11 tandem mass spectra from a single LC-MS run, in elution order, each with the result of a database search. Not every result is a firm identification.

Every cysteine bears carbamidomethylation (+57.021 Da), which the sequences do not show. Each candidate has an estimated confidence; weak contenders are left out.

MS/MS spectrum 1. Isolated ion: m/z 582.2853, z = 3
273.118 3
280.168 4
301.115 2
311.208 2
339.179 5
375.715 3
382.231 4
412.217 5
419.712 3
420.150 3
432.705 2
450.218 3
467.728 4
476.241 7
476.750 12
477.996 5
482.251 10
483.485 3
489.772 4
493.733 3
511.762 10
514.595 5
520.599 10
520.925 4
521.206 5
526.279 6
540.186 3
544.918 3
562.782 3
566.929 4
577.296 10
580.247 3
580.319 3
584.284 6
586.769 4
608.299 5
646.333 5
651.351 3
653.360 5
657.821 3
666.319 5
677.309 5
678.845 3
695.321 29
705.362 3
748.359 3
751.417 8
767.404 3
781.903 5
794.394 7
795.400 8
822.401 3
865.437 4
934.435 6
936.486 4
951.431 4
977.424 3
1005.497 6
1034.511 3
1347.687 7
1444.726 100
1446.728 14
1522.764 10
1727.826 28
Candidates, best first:
- GENPGEKPAAVSSAESSK, probable
Labelled peaks: {"y15": 1444.726, "y7": 695.321, "y15³⁺": 482.251, "y14": 1347.687, "y8": 794.394, "b10-NH3": 934.435, "y6": 608.299, "y7-H2O": 677.309, "y9": 865.437, "y4": 450.218, "a3": 273.118, "b3": 301.115}

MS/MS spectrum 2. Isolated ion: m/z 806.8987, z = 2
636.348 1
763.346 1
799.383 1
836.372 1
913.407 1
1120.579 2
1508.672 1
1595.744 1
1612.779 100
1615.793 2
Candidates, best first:
- VKNANHIEVDCSAR, possible
Labelled peaks: {"prec": 1612.779, "b10": 1120.579, "y7": 836.372}

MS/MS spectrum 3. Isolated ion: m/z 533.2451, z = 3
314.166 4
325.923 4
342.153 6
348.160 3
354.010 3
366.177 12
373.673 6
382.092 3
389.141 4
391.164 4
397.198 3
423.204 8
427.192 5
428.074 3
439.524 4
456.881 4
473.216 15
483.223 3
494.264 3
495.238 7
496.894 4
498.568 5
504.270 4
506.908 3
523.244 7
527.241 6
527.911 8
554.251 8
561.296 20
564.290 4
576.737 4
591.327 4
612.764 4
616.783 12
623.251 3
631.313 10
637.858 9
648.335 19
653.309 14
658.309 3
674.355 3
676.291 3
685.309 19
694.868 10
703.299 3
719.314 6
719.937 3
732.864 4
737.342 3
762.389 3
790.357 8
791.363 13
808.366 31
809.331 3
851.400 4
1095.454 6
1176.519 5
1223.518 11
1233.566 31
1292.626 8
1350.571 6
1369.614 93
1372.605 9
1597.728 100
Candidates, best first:
- DIHGMVHCSGGAQTK, confident
Labelled peaks: {"prec": 1597.728, "y13": 1369.614, "y8": 808.366, "y6": 561.296, "y13²⁺": 685.309, "y7": 648.335, "y9²⁺": 473.216, "b6": 653.309, "b3": 366.177, "y12²⁺": 616.783, "y7-NH3": 631.313, "b4": 423.204, "b7": 790.357, "prec-H2O³⁺": 527.241, "b13": 1350.571, "y5": 504.270, "b3-H2O": 348.160}

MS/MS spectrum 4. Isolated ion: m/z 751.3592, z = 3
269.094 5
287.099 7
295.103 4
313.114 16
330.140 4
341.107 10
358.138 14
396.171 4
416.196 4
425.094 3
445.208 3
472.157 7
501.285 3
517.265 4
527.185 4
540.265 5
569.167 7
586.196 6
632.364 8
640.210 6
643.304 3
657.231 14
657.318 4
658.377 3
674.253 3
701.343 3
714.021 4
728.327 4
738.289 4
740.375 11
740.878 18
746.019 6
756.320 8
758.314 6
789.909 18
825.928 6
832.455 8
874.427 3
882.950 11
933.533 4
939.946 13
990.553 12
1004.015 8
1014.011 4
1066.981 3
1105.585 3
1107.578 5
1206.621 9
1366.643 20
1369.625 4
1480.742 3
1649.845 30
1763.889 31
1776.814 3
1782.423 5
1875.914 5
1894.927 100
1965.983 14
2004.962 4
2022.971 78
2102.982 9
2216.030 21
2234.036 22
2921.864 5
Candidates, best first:
- DNGAMNAVICTDGTSIEDLKK, confident
Labelled peaks: {"y17": 1894.927, "y19": 2022.971, "y16": 1763.889, "y15": 1649.845, "y12": 1366.643, "y13²⁺ M+1": 740.878, "y14²⁺": 789.909, "b4": 358.138, "b7-NH3": 657.231, "y18": 1965.983, "y9": 990.553, "y13²⁺": 740.375, "b4-NH3": 341.107, "y11": 1206.621, "y5": 632.364, "b5-NH3": 472.157, "b3": 287.099, "b6-NH3": 586.196, "y8": 933.533, "a4": 330.140, "int. MNAV": 416.196, "y19-H2O": 2004.962, "b7": 674.253, "y10": 1105.585}

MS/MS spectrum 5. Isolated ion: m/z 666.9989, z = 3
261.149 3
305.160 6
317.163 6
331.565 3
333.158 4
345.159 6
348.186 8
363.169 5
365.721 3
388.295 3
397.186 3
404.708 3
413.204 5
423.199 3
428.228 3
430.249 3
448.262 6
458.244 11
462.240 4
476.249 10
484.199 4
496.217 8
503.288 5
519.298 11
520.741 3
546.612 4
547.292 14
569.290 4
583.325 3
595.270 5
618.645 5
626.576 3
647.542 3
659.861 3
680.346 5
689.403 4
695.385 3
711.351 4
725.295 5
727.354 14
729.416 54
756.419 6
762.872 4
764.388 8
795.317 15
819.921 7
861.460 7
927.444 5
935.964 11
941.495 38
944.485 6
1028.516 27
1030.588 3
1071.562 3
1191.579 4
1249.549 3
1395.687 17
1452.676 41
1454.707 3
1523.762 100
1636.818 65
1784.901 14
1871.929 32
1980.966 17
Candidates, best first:
- GASFIAGGFYSPDPEDLKK, confident
Labelled peaks: {"y14": 1523.762, "y15": 1636.818, "y6": 729.416, "y13": 1452.676, "y8": 941.495, "y9": 1028.516, "y12": 1395.687, "b6": 547.292, "b5-H2O": 458.244, "y17²⁺": 935.964, "b5": 476.249, "b4-H2O": 345.159, "b4": 363.169, "y17-NH3²⁺": 927.444, "y8-H2O²⁺": 462.240, "int. AGGF": 333.158, "y10": 1191.579, "y3": 388.295}

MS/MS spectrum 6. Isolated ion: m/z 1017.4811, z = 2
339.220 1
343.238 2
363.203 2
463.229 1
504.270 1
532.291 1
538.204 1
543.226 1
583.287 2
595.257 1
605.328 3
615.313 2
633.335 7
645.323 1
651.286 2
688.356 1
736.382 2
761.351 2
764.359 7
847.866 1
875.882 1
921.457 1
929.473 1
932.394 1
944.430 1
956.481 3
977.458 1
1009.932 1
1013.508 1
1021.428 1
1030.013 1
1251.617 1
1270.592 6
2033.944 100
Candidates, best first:
- LGLGYEMPCGPVDGMNPVK, probable
Labelled peaks: {"prec": 2033.944, "b6": 633.335, "b7": 764.359, "y12": 1270.592, "y9": 956.481, "a6": 605.328, "b6-H2O": 615.313, "y3": 343.238, "y10": 1013.508, "y16²⁺": 875.882, "b9": 1021.428}

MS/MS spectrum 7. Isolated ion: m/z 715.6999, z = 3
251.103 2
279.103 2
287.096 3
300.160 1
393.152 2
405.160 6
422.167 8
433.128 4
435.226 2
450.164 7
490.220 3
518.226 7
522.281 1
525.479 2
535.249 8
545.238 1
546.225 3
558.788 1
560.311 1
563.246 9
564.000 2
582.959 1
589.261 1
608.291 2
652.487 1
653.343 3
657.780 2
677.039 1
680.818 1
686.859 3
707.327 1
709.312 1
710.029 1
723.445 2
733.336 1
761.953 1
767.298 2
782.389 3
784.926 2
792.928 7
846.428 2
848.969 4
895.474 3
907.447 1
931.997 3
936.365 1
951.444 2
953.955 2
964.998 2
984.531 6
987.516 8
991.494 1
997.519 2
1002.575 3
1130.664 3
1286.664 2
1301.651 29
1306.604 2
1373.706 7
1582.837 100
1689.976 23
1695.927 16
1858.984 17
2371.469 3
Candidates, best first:
- GNDYLPLAPAHTLMNGFSVK, probable
Labelled peaks: {"y15": 1582.837, "y12": 1301.651, "y17": 1858.984, "y16": 1695.927, "b5": 563.246, "a5": 535.249, "a4": 422.167, "y18²⁺": 987.516, "b4": 450.164, "b4-NH3": 433.128, "y7": 782.389, "b3": 287.096, "b5-NH3": 546.225, "y8": 895.474, "y13²⁺": 686.859, "prec-NH3³⁺": 710.029, "b19-NH3²⁺": 991.494, "b5-H2O": 545.238, "y10-NH3²⁺": 558.788}

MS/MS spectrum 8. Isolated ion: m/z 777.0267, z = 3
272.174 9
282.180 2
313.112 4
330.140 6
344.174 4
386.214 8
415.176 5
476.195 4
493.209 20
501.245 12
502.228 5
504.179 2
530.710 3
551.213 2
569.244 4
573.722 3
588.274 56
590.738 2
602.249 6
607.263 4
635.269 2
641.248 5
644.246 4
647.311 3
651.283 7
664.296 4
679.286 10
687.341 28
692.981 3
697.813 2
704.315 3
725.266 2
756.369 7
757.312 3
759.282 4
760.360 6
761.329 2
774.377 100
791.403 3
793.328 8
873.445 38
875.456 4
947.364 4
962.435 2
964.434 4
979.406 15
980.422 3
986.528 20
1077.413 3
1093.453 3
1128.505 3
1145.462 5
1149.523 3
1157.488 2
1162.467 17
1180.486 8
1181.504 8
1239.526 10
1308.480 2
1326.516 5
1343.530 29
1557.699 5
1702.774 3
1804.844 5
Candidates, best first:
- SNQYWNWNSYLVSVSDNPR, confident
Labelled peaks: {"y7": 774.377, "y5": 588.274, "y8": 873.445, "b10": 1343.530, "y6": 687.341, "y9": 986.528, "b4": 493.209, "b9-H2O": 1162.467, "b7": 979.406, "y4": 501.245, "b5": 679.286, "y2": 272.174, "y3": 386.214, "b6": 793.328, "b9": 1180.486, "y7-H2O": 756.369, "y13-NH3²⁺": 760.360, "b3": 330.140, "int. NWN": 415.176, "b10-NH3": 1326.516, "y6²⁺": 344.174, "b3-NH3": 313.112, "b8": 1093.453}

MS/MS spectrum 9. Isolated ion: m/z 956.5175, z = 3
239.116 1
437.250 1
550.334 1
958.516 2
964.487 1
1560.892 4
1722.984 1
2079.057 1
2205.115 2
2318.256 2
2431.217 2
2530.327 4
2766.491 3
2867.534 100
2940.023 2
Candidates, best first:
- THVVIIQAVLDRDVYQDVATIDVER, probable
Labelled peaks: {"prec": 2867.534, "y22": 2530.327, "y24": 2766.491, "y19": 2205.115, "b2": 239.116, "b4": 437.250, "b5": 550.334, "b15": 1722.984}

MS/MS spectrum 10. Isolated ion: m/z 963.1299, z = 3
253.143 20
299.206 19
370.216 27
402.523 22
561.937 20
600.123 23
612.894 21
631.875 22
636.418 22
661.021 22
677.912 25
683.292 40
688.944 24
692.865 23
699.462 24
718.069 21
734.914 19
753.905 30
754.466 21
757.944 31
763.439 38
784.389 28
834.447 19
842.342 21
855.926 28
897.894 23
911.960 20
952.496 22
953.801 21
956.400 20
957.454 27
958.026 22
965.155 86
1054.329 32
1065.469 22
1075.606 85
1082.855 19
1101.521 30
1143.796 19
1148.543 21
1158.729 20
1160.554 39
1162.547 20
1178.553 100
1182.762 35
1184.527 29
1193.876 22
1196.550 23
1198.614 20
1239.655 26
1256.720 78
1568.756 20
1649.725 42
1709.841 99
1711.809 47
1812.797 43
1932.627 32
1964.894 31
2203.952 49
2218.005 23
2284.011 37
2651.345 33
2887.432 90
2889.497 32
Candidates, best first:
- LMNTENNFTLPGADMYLGAQLFDGVR, possible
Labelled peaks: {"b10": 1178.553, "y16": 1709.841, "y10": 1075.606, "b16": 1812.797, "b15": 1649.725, "b10-H2O": 1160.554, "b18-H2O": 1964.894, "prec-NH3³⁺": 957.454, "b9": 1065.469, "y17²⁺": 911.960, "y7": 834.447}

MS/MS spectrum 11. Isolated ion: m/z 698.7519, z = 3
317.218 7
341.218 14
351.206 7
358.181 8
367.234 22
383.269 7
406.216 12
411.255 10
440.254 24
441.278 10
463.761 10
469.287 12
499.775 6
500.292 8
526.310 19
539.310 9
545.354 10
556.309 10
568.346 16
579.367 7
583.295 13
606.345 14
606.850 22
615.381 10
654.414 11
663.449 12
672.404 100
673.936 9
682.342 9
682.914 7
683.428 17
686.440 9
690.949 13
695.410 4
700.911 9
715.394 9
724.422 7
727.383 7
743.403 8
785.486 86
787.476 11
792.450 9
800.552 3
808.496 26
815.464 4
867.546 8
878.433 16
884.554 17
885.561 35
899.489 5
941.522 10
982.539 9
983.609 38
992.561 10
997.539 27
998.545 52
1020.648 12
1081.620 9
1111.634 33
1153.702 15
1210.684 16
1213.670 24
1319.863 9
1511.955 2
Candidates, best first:
- MGTIPTLVGAGLVVIGAGLGLGK, probable
Labelled peaks: {"y8": 672.404, "y9": 785.486, "y10": 884.554, "b13": 1210.684, "int. LVGA": 341.218, "b6-H2O": 583.295, "y7": 615.381, "y3": 317.218}

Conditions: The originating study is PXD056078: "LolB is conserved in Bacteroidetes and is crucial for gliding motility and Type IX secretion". Species of origin: Flavobacterium johnsoniae. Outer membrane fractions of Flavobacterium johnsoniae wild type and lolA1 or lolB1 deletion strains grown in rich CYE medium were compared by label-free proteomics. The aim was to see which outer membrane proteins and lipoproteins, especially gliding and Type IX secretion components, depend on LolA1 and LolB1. The protease used was trypsin. Instrument for these spectra: timsTOF Pro.